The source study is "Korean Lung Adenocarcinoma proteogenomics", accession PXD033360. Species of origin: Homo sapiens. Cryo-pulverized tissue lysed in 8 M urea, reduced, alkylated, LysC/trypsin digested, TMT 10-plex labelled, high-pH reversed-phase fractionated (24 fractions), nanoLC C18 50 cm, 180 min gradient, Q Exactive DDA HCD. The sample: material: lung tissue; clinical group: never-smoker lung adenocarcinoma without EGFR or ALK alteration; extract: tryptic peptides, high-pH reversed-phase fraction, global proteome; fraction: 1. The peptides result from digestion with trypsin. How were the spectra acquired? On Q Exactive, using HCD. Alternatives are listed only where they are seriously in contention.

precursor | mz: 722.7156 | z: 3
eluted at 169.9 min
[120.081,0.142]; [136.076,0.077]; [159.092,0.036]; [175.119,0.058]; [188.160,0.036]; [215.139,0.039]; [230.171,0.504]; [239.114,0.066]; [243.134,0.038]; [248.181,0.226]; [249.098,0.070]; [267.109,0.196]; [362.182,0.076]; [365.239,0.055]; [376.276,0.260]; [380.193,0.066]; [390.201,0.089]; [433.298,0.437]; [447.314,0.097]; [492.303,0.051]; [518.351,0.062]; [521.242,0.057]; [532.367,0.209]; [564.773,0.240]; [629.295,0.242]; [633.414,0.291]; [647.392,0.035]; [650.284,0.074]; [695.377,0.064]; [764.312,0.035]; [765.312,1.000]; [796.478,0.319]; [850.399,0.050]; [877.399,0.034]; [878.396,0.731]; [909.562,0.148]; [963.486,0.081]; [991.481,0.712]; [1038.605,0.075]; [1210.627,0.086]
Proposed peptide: [TMT6plex]-C[Carbamidomethyl]MEDLIHEIYTVGK[TMT6plex] (0.99)
Molecular formula: C90[13C]8H158N20[15N]2O28S2
Calculated mass: 2165.1266 Da
Error: -0.8 ppm
Intensity explained: 86%
Backbone bonds with an ion: 13 of 13
Protein's organism: Homo sapiens
Precursor neutral mass: 2165.125 Da
Peptide ends: one end was not made by the enzyme
Order not fixed by the main ion series: none
Annotated peaks: y1 376.276 | y2 433.298 | y3 532.367 | y4 633.414 | y5 796.478 | y6 909.562 | y7 1038.605 | b1 390.201 | b2 521.242 | b3 650.284 | b4 765.312 | b5 878.396 | b6 991.481 | b7^2 564.773 | b8^2 629.295 | a5 850.399 | a6 963.486 | int EI-CO 215.139 | int HE-CO 239.114 | int EI 243.134 | int HE-H2O 249.098 | int HE 267.109 | int IHE-H2O 362.182 | int IHE 380.193 | immonium Y 136.076 | tag ion 230.171